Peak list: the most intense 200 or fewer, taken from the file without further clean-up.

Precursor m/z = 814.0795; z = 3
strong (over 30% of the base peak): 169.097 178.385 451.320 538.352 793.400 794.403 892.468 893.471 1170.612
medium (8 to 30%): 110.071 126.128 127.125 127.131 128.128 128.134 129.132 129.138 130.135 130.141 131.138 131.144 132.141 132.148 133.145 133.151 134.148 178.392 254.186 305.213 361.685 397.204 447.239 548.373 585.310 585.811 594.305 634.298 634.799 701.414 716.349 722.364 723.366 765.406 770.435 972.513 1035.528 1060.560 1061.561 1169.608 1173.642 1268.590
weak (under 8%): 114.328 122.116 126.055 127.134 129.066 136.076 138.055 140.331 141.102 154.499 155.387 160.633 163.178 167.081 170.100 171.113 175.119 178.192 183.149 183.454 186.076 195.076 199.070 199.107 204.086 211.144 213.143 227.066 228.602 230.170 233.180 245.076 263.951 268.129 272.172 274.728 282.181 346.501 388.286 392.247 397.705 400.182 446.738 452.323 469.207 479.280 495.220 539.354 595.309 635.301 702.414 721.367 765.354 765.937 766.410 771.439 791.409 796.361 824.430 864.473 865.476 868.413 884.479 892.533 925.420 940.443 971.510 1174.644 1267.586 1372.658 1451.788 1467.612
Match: [TMTpro]-SSDQAVPAIPTSNS[Phospho]YSK[TMTpro]
Probability: 0.98
Modified residues: a TMTpro tag on the N-terminus, phosphorylation on S14 and a TMTpro tag on K17
Monoisotopic mass: 2439.2180 Da
Matched intensity: 66%
Bond coverage: 12 of 16
Measured neutral mass: 2439.217 Da
Peptide ends: one end was not made by the enzyme
Residues the ladder does not order: P7-A8, P10-N13
Marked peaks:
126.128,reporter
127.125,reporter
127.131,reporter
127.134,reporter
128.128,reporter
128.134,reporter
129.132,reporter
129.138,reporter
130.135,reporter
130.141,reporter
131.138,reporter
131.144,reporter
132.141,reporter
132.148,reporter
133.145,reporter
133.151,reporter
134.148,reporter
136.076,Imm-Y
141.102,internal-PA-CO
169.097,internal-PA
170.100,internal-PA isotope
171.113,internal-AV
183.149,internal-IP-CO
199.107,internal-PT
211.144,internal-IP
282.181,internal-PAI
305.213,whole tag
392.247,b1
400.182,internal-PTSN
451.320,y1
452.323,y1 isotope
479.280,b2
538.352,y2
539.354,y2 isotope
585.310,y8-H3PO4++
594.305,b3
595.309,b3 isotope
634.298,y8++
634.799,y8++ isotope
635.301,y8++ 2nd isotope
701.414,y3
702.414,y3 isotope
722.364,b4
723.366,b4 isotope
765.406,a5
766.410,a5 isotope
770.435,y4-H3PO4
771.439,y4-H3PO4 isotope
793.400,b5
794.403,b5 isotope
864.473,a6
865.476,a6 isotope
868.413,y4
884.479,y5-H3PO4
892.468,b6
893.471,b6 isotope
971.510,b7-H2O
972.513,b7-H2O isotope
1060.560,b8
1061.561,b8 isotope
1169.608,y8-H3PO4
1173.642,b9
1174.644,b9 isotope
1267.586,y8

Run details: Source organism: Mus musculus. The study asks which genetic factors drive protein phosphorylation across genetically diverse mice. Heart, kidney and liver from one male and one female mouse of each of 58 Collaborative Cross strains were profiled for proteins, phosphopeptides and transcripts. Phosphorylation QTL were mapped and mediation analysis identified kinases and other regulators. Each run is a TMT multiplex of many mice. Sample details: strain: Collaborative Cross strains (mixed in multiplex); material: kidney; treatment: fasted 6 hours; extract: Fe-NTA phosphopeptide enrichment; multiplexed samples: male and female mice of 58 Collaborative Cross strains plus pooled reference. Protease used: Lys-C. The technique used to fragment the peptides was HCD.